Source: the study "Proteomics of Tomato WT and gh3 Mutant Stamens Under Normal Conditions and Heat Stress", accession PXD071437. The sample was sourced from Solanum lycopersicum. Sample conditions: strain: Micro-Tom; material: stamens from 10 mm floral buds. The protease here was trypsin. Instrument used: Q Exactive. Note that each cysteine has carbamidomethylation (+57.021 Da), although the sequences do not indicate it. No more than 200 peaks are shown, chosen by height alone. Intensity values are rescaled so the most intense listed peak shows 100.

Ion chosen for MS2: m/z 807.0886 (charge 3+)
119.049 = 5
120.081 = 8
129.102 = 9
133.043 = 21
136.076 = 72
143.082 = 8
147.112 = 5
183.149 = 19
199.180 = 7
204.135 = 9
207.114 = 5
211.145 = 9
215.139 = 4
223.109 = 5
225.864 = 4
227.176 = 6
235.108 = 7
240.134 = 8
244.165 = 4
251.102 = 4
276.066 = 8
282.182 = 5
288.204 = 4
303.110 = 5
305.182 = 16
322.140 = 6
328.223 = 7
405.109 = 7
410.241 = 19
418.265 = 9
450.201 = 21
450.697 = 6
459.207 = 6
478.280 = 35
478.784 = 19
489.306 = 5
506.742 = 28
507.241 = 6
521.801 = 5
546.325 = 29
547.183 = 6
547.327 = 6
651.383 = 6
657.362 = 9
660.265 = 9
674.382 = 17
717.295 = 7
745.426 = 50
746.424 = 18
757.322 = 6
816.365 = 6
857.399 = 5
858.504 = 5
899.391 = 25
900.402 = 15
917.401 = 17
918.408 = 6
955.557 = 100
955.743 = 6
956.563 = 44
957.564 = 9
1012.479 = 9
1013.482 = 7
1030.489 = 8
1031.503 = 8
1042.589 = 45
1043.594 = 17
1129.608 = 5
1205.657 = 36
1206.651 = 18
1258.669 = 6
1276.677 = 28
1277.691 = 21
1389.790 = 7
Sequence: AACDELGVTLIAYSPIAQGALTGK [99%]
Error: -1.0 ppm; Matched intensity: 87%; Backbone bonds with an ion: 21 of 23; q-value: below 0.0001; Protein: NADP-dependent oxidoreductase domain-containing protein (LOC101252603, A0A3Q7HCH3); Position in protein: 243-266; Species: Solanum lycopersicum; Neutral mass: 2418.244 Da; Residues the ladder does not order: D4-E5
Fragment matches: {"955.56": "y10", "136.08": "Y immonium", "745.43": "y8", "1042.59": "y11", "956.56": "y10 isotope", "1205.66": "y12", "478.28": "y10++", "546.33": "y6", "1276.68": "y13", "899.39": "b9-H2O", "133.04": "C(cam) immonium", "1277.69": "y13 isotope", "410.24": "int PIAQ", "183.15": "int PI-CO", "478.78": "y10++ isotope", "746.42": "y8 isotope", "1206.65": "y12 isotope", "1043.59": "y11 isotope", "917.40": "b9", "674.38": "y7", "305.18": "y3", "900.40": "b9-H2O isotope", "211.15": "int PI", "657.36": "y7-NH3", "957.56": "y10 2nd isotope", "129.10": "y1-H2O", "418.27": "y4", "1012.48": "b10-H2O", "660.27": "b6", "204.14": "y2", "276.07": "int CD", "1030.49": "b10", "143.08": "b2", "717.30": "b7", "1013.48": "b10-H2O isotope", "1389.79": "y14", "235.11": "int AY", "405.11": "int CDE", "199.18": "int LI-CO", "328.22": "int TLI", "227.18": "int LI", "918.41": "b9 isotope", "816.37": "b8", "547.18": "b5", "547.33": "y6 isotope", "322.14": "int AYS", "1258.67": "y13-H2O", "521.80": "y11++", "858.50": "y9", "303.11": "b3", "147.11": "y1", "489.31": "y5", "207.11": "int AY-CO", "223.11": "int YS-CO", "282.18": "int PIA", "251.10": "int YS", "215.14": "int TL"}